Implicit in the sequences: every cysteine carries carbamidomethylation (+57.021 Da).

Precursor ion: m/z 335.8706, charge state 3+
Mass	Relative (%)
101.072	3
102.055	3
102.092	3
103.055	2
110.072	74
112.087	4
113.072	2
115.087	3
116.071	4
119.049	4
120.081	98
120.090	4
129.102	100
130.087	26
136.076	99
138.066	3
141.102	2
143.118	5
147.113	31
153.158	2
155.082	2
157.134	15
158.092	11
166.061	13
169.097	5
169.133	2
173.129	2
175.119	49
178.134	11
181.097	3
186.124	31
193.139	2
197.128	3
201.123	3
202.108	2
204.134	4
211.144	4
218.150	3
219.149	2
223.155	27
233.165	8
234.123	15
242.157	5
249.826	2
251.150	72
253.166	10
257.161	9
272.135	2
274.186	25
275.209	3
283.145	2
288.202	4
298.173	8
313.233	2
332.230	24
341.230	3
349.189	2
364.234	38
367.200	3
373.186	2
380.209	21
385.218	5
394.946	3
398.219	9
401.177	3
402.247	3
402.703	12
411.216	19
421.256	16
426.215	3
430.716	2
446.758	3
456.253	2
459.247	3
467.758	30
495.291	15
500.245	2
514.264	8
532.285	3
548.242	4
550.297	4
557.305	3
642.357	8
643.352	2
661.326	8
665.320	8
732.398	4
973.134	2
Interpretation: LHLFYGKK
Estimated probability: 0.90
Elemental formula: C50H76N12O10; Share of listed intensity explained: 60%; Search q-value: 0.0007; Protein: NTF2 and RRM domain-containing protein (NCU07574, Q7S118); Position in protein: 62-69; Taxon: Neurospora crassa; Measured neutral mass: 1004.590 Da
Ions assigned:
| m/z | ion |
|---|---|
| 110.072 | imm. H |
| 120.081 | imm. F |
| 129.102 | y1-H2O |
| 130.087 | y1-NH3 |
| 136.076 | imm. Y |
| 147.113 | y1 |
| 186.124 | GK internal |
| 223.155 | a2 |
| 251.150 | b2 |
| 275.209 | y2 |
| 298.173 | y7^3 |
| 332.230 | y3 |
| 349.189 | YGK internal |
| 364.234 | b3 |
| 398.219 | HLF internal |
| 446.758 | y7^2 |
| 495.291 | y4 |
| 642.357 | y5 |

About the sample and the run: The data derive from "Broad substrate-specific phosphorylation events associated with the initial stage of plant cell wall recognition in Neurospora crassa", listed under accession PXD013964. The biological material was derived from Neurospora crassa. Experimental condition: strain: FGSC 2489; genotype: wild type; medium: Vogel's salts, pre-grown on 2% sucrose; treatment: glucomannodextrins; dose: 2 mM; time: 2 minute. Protease for the digest: trypsin. Instrument | Q Exactive.